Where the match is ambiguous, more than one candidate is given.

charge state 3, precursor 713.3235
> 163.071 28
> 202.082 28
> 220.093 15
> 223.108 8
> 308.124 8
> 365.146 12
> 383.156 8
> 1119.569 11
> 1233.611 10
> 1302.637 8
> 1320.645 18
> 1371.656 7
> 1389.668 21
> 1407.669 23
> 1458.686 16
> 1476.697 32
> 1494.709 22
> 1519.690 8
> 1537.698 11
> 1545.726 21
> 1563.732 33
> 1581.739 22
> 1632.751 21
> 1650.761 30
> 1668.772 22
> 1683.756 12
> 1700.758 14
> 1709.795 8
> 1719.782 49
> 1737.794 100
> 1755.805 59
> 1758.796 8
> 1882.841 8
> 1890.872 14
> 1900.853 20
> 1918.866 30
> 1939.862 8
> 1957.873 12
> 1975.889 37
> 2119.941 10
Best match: FAKPRNQGGYGGSSSSSSYGSG 90%
Formula: C89H132N28O34
Calculated mass: 2136.9461 Da
Precursor error: +1.2 ppm
Matched intensity: 75%
Neutral mass: 2136.949 Da
Order not shown by the fragments: F1-Y10, S21-G22
Peaks accounted for: 1737.794 b18-H2O, 1755.805 b18, 1975.889 b20, 1563.732 b16-H2O, 1476.697 b15-H2O, 1918.866 b19, 1650.761 b17-H2O, 202.082 y3-H2O, 163.071 y2, 1407.669 b14, 1581.739 b16, 1668.772 b17, 1494.709 b15, 1389.668 b14-H2O, 1900.853 b19-H2O, 1320.645 b13, 220.093 y3, 1890.872 a19, 365.146 y4-H2O, 1957.873 b20-H2O, 1119.569 b10, 1233.611 b12, 383.156 y4, 1302.637 b13-H2O, 308.124 int SYG

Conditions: Organisms in this study: Homo sapiens and Human immunodeficiency virus 1. The study examines how HLA-C*12:02-restricted CD8+ T cells select an HIV-1 Pol escape mutant (PolV472A) and how KIR2DL2+ NK cells recognise cells infected with it. HLA class I immunopeptidomes were profiled from CD4.221-C*12:02 cells infected with wild-type NL4-3 or the PolV472A mutant virus, each sample split into odd and even HPLC fraction pools. Sample details: strain: CD4.221-C*12:02; material: B lymphoblastoid cells; treatment: HIV-1 NL4-3 PolV472A infection; genotype: virus Pol V472A mutant; time: 3 days post infection; extract: HLA class I peptides (W6/32 immunoprecipitation); fraction: even fraction pool. Was there a digestion step? No, the peptides were measured without protease treatment. What were the spectra measured on? Q Exactive HF.